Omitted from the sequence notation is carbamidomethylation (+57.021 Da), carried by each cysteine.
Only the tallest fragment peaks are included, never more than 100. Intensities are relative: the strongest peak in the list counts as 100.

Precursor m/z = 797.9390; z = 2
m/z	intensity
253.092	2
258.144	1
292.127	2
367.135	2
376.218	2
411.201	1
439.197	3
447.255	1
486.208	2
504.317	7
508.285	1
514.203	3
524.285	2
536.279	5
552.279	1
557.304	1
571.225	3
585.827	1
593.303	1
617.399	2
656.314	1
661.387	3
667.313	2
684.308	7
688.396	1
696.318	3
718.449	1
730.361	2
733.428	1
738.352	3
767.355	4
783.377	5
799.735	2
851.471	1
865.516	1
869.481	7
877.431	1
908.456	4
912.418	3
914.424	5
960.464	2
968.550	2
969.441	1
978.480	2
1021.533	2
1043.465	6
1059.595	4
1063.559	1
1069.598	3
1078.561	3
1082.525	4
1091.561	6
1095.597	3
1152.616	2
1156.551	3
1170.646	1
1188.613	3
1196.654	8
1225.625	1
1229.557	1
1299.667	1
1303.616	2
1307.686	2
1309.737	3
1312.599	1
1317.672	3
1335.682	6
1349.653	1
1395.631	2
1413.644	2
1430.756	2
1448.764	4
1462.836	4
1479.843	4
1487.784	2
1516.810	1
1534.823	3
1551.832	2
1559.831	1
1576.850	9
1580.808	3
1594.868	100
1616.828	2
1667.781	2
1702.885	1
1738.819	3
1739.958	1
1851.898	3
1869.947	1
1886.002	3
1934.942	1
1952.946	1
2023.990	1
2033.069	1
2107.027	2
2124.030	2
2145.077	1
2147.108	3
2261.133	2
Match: N[+0.9840]GLLHGHFTLPFLK (high)
Chemical formula: C77H115N19O18
Monoisotopic mass: 1593.8667 Da
Mass error: -2.1 ppm
Explained intensity: 49%
Bond coverage: 12 of 13
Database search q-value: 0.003
Source protein: Elongator complex protein 1 (Elp1, Q7TT37)
Taxon: Mus musculus
Fragment matches: {"a3+": 258.144, "y4+": 504.317, "a5+": 508.285, "b5+": 536.279, "b6+": 593.303, "y5+": 617.399, "y6+": 718.449, "b7+": 730.361, "y7+": 865.516, "b8+": 877.431, "b9-H2O+": 960.464, "b9+": 978.480, "y9+": 1059.595, "a10+": 1063.559, "b10+": 1091.561, "b11+": 1188.613, "y10+": 1196.654, "a12+": 1307.686, "y11+": 1309.737, "b12-H2O+": 1317.672, "b12+": 1335.682, "b13-H2O+": 1430.756, "b13+": 1448.764, "y13+": 1479.843, "precursor+": 1594.868}

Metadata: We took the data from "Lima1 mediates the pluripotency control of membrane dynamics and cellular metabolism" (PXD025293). Taxon: Mus musculus. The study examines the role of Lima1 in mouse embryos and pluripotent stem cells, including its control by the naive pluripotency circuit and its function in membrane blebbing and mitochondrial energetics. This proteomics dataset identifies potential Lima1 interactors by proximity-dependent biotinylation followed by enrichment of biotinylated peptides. Sample details: treatment: proximity-dependent biotinylation of Lima1 interactors; extract: anti-biotin antibody enrichment of biotinylated peptides. Enzyme used for proteolysis: trypsin. Note that the instrument was timsTOF Pro. These are deconvoluted peaks, so an ion of higher charge, the precursor included, can appear at its 1+ m/z.